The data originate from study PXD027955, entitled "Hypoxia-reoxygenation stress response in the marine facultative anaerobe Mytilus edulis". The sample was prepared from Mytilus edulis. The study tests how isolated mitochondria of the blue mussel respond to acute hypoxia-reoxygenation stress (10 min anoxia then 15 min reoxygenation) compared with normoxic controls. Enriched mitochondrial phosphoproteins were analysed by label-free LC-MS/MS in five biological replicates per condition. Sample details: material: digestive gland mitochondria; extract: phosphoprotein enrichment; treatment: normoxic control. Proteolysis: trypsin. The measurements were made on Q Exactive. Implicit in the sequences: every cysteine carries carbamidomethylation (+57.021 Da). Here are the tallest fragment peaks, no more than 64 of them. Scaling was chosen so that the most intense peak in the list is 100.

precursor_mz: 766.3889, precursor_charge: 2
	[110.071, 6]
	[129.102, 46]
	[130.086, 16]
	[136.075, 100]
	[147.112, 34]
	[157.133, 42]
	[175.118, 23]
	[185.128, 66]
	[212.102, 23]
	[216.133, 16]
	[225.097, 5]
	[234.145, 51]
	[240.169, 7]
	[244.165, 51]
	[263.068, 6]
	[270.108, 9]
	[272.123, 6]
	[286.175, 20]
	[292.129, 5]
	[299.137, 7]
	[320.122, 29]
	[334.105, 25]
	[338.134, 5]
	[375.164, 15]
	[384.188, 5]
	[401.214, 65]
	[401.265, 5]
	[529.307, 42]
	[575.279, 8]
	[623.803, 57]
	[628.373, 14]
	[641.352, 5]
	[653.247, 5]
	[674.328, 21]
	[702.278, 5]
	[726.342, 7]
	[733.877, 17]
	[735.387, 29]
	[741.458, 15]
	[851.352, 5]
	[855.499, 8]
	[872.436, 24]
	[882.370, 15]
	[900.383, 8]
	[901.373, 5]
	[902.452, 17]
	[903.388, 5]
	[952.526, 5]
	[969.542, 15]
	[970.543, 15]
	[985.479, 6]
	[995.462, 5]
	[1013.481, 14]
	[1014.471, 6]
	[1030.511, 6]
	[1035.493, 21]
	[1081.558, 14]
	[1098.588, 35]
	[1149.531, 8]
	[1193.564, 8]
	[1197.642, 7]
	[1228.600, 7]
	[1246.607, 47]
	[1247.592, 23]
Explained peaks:
  147.112 y1 +K
  234.145 y2 +S
  735.387 y7
  872.436 y8 +H
  575.279 y10 2+ +NY
  1246.607 y11 +P
  623.803 y11 2+
  674.328 y12 2+ +T
  185.128 b2 +AL
  286.175 b3 +T
  129.102 y1-H2O
  130.086 y1-NH3
  216.133 y2-H2O
  1228.600 y11-H2O
  995.462 b9-H2O
  157.133 a2
  212.102 PN internal
  225.097 HS internal
  375.164 PNY internal
  110.071 Imm-H
  136.075 Imm-Y
Best match: ALTPNYHSEATISK
Estimated confidence: 0.99
PTMs: none
Chemical formula: C67H106N18O23
Calculated mass: 1530.7678 Da
Intensity explained: 51%
Bonds covered: 7 of 13
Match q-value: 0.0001
Species: Mytilus edulis
Observed mass: 1530.763 Da